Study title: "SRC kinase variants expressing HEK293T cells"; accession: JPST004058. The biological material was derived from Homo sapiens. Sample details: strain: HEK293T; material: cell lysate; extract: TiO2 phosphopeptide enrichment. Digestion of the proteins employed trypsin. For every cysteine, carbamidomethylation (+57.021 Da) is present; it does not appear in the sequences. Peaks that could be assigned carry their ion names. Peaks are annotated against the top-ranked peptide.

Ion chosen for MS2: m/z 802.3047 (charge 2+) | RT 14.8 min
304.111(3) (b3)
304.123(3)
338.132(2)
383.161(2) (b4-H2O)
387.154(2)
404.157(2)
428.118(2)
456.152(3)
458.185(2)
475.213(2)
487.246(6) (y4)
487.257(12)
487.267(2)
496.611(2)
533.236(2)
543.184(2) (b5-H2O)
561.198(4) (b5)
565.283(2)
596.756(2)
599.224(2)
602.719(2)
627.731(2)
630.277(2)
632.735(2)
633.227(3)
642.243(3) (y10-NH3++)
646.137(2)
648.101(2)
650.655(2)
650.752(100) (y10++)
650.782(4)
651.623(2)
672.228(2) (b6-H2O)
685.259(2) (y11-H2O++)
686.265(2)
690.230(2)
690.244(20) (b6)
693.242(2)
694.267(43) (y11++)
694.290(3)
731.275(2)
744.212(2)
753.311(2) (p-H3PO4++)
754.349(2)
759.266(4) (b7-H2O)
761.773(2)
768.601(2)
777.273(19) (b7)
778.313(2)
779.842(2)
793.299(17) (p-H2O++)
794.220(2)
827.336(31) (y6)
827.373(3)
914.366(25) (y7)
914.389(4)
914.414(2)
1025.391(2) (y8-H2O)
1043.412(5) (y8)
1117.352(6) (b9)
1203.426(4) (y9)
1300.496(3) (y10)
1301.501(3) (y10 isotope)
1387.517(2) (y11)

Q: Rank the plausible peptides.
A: SESPCESPY[Phospho]PNEK (99%)

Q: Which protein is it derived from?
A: THO complex subunit 2 (THOC2, Q8NI27), residues 1514 to 1526.

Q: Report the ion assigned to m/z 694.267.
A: The ion at m/z 694.267 is y11++, corresponding to the last 11 residues (SPCESPYPNEK), charge 2+.